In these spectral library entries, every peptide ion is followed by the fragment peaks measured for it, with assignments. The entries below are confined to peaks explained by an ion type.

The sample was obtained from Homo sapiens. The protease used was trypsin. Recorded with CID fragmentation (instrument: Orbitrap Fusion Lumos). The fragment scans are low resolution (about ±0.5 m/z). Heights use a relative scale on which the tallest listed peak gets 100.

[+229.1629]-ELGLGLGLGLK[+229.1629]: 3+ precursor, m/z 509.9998
376.38 44 y1
377.37 10 y1 isotope
435.52 16 b7^2+
489.45 23 y2
490.47 9 y2 isotope
492.21 100 b8^2+
501.44 68 a3
504.38 13 parent-H2O^3+
520.37 25 b9^2+
546.45 40 y3
547.47 12 y3 isotope
577.23 97 b10^2+
642.48 24 b4
643.47 6 b4 isotope
869.56 14 b7
870.55 9 b7 isotope
How sure: 0.99

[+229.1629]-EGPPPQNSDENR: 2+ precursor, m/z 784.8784
289.24 24 y2
359.28 51 b1
416.34 32 b2
418.26 59 y3
513.44 24 b3
775.82 100 parent-H2O^2+
835.48 25 b6
949.49 28 b7
959.56 24 y8
1056.57 33 y9
1151.56 98 b9
1153.58 80 y10
1210.60 95 y11
1280.60 57 b10
How sure: 0.99

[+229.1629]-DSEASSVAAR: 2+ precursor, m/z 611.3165
345.32 13 b1
602.60 100 parent-H2O^2+
661.42 14 y7
719.44 8 b5
788.42 15 b6-H2O
806.46 11 b6
877.50 20 y9
905.44 15 b7
976.52 15 b8
1047.57 22 b9
How sure: 0.99